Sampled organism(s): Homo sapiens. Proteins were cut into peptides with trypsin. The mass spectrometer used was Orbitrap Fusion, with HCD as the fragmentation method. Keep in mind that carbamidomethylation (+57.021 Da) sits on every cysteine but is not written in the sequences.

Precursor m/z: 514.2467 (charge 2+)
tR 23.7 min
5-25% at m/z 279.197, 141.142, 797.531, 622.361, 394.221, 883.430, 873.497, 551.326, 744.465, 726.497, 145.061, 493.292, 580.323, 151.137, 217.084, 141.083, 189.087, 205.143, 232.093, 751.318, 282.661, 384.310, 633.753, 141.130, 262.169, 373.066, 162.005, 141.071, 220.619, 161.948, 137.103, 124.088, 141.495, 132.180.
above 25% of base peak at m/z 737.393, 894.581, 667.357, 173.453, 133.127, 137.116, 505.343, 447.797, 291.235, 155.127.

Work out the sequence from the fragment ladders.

Precursor (2+) at m/z 514.2467: neutral mass 1026.479 Da.

y series, C-terminal end first, starting from the mass of water plus a proton (19.018):
y1 151.137: +132.119 = K(+4.03)
y2 279.197: +128.060 = Q
y3 394.221: +115.024 = D
y4 493.292: +99.071 = V
y5 580.323: +87.031 = S
y6 667.357: +87.034 = S
y8 883.430: +216.073 = a gap (could be D + T, or E + S, in either order)
Beyond the last y ion, up to the whole peptide (MH+): 144.06 = a gap (could be G + S, in either order)

Beginning at a proton (1.007), read the b ions from the N-terminus:
b2 145.061: +144.054 = a gap (could be G + S, in either order)
b3 232.093: +87.032 = S

Given the precursor mass, the b ion at 232.093 and the y ion at 667.357 break bonds that are 129.04 apart: E

These singly charged ions give only part of the sequence: <144.054>SESSVDQK[+4.0251].

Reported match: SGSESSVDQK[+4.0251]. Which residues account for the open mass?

144.054 Da is SG, whose residues add up to 144.053.
Peptide mass: 1026.477 Da (calculated).

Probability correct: 99%
Matched peaks: 151.137 y1, 279.197 y2, 394.221 y3, 493.292 y4, 580.323 y5, 667.357 y6, 883.430 y8, 145.061 b2, 232.093 b3, 133.127 y1-H2O, 262.169 y2-NH3